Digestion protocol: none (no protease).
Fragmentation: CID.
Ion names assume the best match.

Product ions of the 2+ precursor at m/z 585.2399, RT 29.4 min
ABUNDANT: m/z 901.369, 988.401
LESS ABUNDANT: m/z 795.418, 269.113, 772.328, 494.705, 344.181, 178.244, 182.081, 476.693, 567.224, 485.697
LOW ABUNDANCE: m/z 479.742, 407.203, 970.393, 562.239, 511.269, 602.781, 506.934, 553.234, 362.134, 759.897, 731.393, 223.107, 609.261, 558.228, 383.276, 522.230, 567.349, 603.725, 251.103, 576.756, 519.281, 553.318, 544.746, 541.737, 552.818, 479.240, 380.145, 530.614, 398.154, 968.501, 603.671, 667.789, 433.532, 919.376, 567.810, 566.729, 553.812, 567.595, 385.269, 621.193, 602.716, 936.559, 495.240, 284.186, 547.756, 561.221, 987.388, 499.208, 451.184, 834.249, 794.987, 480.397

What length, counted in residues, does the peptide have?
It contains 9 residues.

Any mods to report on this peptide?
None.

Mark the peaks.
{"y1 +Y": 182.081, "y2 +S": 269.113, "y3 +E": 398.154, "y4 +Y": 561.221, "y7 +RDS": 919.376, "b2 +SY": 251.103, "b3 +R": 407.203, "b4 +D": 522.230, "b5 +S": 609.261, "b6 +Y": 772.328, "b7 +E": 901.369, "b7²⁺": 451.184, "b8 +S": 988.401, "b8²⁺": 494.705, "y3-H2O": 380.145, "b8-H2O": 970.393, "b8-H2O²⁺": 485.697, "a2": 223.107}

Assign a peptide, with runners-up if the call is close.
SYRDSYESY [firm]

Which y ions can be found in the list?
y1, y2, y3, y4 and y7.